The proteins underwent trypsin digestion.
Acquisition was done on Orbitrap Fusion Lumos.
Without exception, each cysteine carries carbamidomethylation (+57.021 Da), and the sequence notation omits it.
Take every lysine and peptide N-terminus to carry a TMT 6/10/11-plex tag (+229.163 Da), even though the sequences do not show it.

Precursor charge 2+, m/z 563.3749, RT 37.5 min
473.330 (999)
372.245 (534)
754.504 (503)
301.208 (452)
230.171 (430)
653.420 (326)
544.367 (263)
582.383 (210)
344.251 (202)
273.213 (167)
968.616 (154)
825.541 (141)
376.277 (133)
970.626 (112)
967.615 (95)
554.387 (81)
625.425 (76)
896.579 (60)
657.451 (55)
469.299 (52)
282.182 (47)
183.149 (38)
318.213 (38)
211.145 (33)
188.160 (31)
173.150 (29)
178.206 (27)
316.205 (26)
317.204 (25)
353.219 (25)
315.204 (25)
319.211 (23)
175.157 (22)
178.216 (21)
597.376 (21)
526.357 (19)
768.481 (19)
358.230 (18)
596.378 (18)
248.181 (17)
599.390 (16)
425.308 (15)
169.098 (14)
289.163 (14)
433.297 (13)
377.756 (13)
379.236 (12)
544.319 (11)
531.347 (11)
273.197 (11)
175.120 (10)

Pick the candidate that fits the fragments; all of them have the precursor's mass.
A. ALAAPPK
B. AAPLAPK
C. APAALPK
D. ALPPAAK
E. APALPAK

Option B. Matched b and y ions stand at 5 for A, 12 for B, 7 for C, 3 for D and 7 for E.

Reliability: 0.99
Peak identities: {"y1 +K": 376.277, "y2 +P": 473.330, "y3 +A": 544.367, "y4 +L": 657.451, "y5 +P": 754.504, "y5^2": 377.756, "y6 +A": 825.541, "b1 +A": 301.208, "b2 +A": 372.245, "b3 +P": 469.299, "b4 +L": 582.383, "b5 +A": 653.420, "y3-H2O": 526.357, "a1": 273.213, "a2": 344.251, "a4": 554.387, "a5": 625.425, "internal AP": 169.098, "internal PL-CO": 183.149, "internal PL": 211.145, "internal APL": 282.182, "internal APLA": 353.219, "internal PLAP": 379.236, "intact tag": 230.171}